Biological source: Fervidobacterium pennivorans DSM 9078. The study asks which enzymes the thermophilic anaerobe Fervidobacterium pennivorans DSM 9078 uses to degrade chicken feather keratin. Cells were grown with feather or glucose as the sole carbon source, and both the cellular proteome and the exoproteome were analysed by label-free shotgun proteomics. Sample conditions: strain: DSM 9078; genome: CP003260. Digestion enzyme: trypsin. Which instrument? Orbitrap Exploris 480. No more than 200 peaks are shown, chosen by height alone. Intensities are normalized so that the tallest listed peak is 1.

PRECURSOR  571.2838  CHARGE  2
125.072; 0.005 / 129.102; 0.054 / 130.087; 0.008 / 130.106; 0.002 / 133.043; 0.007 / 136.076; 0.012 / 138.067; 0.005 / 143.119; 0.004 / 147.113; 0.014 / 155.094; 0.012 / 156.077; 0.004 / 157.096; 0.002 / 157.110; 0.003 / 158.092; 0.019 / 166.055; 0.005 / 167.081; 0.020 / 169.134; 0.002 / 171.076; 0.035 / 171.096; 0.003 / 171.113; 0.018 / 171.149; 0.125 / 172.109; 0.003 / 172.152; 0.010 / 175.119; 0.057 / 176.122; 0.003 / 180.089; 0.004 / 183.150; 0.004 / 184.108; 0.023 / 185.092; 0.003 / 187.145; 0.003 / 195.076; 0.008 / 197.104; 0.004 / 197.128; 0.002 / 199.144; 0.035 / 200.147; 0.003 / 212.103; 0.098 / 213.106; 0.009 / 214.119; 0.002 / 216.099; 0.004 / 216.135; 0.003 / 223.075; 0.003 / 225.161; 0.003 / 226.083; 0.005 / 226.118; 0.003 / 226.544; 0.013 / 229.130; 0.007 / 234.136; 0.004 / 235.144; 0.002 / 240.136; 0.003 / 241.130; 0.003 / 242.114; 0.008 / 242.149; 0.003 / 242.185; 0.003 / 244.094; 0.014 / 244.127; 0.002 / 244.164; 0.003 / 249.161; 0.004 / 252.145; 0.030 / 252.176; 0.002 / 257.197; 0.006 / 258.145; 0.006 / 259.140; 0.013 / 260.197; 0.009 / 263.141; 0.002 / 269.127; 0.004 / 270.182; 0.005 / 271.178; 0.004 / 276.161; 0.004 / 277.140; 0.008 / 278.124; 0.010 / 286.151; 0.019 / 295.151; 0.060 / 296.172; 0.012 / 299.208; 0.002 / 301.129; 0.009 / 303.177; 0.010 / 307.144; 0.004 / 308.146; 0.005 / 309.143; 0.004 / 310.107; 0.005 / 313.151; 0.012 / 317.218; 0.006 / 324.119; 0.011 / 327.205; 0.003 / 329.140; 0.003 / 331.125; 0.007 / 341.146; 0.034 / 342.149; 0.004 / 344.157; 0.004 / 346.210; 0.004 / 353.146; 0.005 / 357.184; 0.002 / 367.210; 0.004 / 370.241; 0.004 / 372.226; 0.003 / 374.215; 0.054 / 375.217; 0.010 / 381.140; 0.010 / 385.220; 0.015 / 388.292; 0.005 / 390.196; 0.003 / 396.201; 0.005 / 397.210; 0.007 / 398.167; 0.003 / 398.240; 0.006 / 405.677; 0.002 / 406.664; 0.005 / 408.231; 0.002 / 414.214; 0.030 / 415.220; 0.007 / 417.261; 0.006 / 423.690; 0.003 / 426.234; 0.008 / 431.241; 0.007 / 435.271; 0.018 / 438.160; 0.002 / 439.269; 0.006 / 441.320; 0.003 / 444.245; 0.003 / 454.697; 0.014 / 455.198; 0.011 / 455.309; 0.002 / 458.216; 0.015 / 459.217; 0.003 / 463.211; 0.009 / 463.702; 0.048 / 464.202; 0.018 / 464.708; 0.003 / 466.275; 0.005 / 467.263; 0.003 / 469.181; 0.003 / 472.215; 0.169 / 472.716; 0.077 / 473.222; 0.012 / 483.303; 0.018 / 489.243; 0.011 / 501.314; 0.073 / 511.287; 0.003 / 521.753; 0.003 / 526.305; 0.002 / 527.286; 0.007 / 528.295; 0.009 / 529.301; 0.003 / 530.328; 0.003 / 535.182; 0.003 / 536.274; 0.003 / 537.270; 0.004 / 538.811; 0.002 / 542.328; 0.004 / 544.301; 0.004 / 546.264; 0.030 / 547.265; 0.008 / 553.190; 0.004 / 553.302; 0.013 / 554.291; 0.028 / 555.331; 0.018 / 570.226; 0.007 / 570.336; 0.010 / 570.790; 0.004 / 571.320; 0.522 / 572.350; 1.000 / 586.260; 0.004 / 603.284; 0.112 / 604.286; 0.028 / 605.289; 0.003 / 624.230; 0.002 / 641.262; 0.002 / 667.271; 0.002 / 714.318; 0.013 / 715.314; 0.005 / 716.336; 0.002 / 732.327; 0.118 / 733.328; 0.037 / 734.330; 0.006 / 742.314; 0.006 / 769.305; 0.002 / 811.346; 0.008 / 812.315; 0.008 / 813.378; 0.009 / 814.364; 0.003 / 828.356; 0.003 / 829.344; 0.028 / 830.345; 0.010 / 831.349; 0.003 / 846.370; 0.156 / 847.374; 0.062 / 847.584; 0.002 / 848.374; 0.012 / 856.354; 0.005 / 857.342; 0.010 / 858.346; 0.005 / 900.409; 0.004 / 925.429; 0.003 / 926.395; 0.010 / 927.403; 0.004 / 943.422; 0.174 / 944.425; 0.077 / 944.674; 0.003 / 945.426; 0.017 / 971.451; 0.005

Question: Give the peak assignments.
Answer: 943.422 y_9; 472.215 y_9(2+); 846.370 y_8; 171.149 a_2; 732.327 y_7; 603.284 y_6; 212.103 internal PN; 944.425 y_9+i; 472.716 y_9(2+)+i; 847.374 y_8+i; 175.119 y_1; 374.215 y_3; 463.702 y_9-NH3(2+); 733.328 y_7+i; 199.144 b_2; 341.146 internal PNE; 546.264 y_5; 604.286 y_6+i; 829.344 y_8-NH3; 184.108 internal PN-CO; 158.092 y_1-NH3; 286.151 y_2-NH3; 464.202 y_9-NH3(2+)+i; 945.426 y_9+2i; 244.094 internal NE; 714.318 y_7-H2O; 473.222 y_9(2+)+2i; 848.374 y_8+2i; 489.243 y_4; 303.177 y_2; 830.345 y_8-NH3+i; 375.217 y_3+i; 172.152 a_2+i; 926.395 y_9-NH3; 463.211 y_9-H2O(2+); 213.106 internal PN+i; 547.265 y_5+i; 734.330 y_7+2i; 226.083 internal NE-H2O; 927.403 y_9-NH3+i; 342.149 internal PNE+i; 586.260 y_6-NH3; 216.099 internal NE-CO; 605.289 y_6+2i; 464.708 y_9-NH3(2+)+2i; 423.690 y_8(2+); 521.753 y_10(2+); 176.122 y_1+i; 200.147 b_2+i; 398.167 internal PNEG; 157.110 y_1-H2O; 828.356 y_8-H2O; 831.349 y_8-NH3+2i; 169.134 internal VP-CO; 357.184 y_3-NH3; 197.128 internal VP

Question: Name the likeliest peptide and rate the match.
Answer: VVPNEGGDAQR 99%

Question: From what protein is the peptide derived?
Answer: Tripartite tricarboxylate transporter substrate binding protein (Ferpe_0139, H9U9V1), residues 177 to 187.

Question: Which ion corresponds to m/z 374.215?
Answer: m/z 374.215: y_3, the last 3 residues (AQR), charge 1+.

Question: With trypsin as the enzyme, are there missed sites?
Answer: None.

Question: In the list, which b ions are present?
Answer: b2.